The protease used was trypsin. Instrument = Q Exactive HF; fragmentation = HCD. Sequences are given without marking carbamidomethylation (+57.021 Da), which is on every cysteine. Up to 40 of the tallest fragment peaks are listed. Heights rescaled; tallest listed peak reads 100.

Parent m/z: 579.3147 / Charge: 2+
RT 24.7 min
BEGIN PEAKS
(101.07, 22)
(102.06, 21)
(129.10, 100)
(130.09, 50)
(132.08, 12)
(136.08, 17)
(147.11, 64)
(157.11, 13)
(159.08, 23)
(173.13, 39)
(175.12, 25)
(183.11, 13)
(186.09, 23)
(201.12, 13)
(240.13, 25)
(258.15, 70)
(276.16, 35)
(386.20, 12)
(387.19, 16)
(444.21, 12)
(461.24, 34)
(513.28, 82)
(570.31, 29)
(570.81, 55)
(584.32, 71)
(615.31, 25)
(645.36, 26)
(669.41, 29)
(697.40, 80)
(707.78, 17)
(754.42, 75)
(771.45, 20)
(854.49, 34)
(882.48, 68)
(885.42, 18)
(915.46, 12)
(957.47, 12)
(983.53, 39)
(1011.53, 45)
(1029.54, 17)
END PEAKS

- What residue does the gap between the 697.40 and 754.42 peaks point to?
  For a gap of 57.02, the match is glycine (G), with residue mass 57.02.

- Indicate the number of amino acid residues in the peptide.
  10 residues long.

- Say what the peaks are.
  y1 +K 147.11, y2 +E 276.16, y4 +GQ 461.24, y6 +AL 645.36, b4 513.28, b5 +A 584.32, b6 +L 697.40, b7 +G 754.42, b8 +Q 882.48, b9 +E 1011.53, y1-H2O 129.10, y1-NH3 130.09, y2-H2O 258.15, y3-H2O 386.20, y3-NH3 387.19, y4-NH3 444.21, a6 669.41, a8 854.49, a9 983.53, precursor-H2O^2+ 570.31, precursor-NH3^2+ 570.81, internal GQ 186.09, immonium Q 101.07, immonium E 102.06

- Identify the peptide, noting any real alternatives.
  RQLDALGQEK
Confidence in the match: 99%
Other possibilities: none in contention

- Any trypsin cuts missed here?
  The sequence shows 1: after R1.

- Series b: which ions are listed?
  b4, b5, b6, b7, b8 and b9.